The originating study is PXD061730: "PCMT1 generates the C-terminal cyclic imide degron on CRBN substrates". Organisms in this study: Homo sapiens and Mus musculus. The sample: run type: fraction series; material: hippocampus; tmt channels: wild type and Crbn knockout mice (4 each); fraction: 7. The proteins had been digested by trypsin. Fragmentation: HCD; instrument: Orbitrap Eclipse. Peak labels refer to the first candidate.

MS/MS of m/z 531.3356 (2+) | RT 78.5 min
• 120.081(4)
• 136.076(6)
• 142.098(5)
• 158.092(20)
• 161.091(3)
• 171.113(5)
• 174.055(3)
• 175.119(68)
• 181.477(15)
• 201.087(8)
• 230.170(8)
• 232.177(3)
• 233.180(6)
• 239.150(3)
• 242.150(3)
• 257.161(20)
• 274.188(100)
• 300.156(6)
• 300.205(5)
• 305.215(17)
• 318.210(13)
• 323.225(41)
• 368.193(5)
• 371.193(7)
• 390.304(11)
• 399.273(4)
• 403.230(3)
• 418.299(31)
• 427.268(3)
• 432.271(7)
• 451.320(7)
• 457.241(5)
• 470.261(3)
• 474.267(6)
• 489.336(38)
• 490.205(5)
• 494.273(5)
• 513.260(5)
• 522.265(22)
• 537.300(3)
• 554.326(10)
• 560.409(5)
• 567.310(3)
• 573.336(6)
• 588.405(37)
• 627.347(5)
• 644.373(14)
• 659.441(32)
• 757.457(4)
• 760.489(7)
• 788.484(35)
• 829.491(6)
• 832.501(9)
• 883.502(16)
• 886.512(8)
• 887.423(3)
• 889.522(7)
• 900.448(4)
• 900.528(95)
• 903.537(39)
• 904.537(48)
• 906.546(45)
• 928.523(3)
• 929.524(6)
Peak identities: 175.119 y1; 274.188 y2; 403.230 y3; 474.267 y4; 573.336 y5; 644.373 y6; 418.299 b1; 489.336 b2; 588.405 b3; 659.441 b4; 788.484 b5; 158.092 y1-NH3; 257.161 y2-NH3; 457.241 y4-NH3; 627.347 y6-NH3; 390.304 a1; 560.409 a3; 760.489 a5; 171.113 int(AV); 201.087 int(AE); 242.150 int(AVA); 300.156 int(VAE); 371.193 int(AVAE); 305.215 whole tag
Putative peptide: [TMTpro]-LAVAEVR
Confidence: 99%
Theoretical neutral mass: 1060.6565 Da
Measured neutral mass: 1060.657 Da
Order taken from the database: none